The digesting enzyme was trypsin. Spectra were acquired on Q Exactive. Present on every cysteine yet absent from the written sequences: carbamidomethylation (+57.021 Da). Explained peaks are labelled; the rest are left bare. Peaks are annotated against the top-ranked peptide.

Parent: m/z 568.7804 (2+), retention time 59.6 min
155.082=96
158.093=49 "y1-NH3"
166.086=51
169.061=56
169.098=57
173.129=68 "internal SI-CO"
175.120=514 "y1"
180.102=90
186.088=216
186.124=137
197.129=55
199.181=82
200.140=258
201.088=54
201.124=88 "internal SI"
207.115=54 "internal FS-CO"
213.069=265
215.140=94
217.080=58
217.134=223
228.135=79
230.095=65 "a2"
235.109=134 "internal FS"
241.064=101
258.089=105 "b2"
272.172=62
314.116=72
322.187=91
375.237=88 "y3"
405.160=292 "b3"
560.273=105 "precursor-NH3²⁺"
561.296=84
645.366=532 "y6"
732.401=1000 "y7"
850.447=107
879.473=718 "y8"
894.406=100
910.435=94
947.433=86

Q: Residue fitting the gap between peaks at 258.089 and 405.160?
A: Peak-to-peak difference 147.071; matches phenylalanine (F), residue mass 147.068.

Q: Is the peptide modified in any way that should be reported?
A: No reportable modification.

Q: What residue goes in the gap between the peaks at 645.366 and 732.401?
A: The residue mass of serine (S) is 87.032, which matches the gap of 87.035.

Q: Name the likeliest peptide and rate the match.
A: CPFSGNVSIR
Estimated confidence: confident, 99%

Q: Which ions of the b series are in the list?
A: b2 and b3.

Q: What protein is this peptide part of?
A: RS11, ribosomal protein 11 40S small ribosomal subunit (RS11, B8C1P3, Thalassiosira pseudonana), residues 66 to 75.

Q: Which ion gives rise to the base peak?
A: The peak at m/z 732.401 is assigned to y7, which represents the last 7 residues (SGNVSIR), charge 1+.

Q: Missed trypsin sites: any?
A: None present.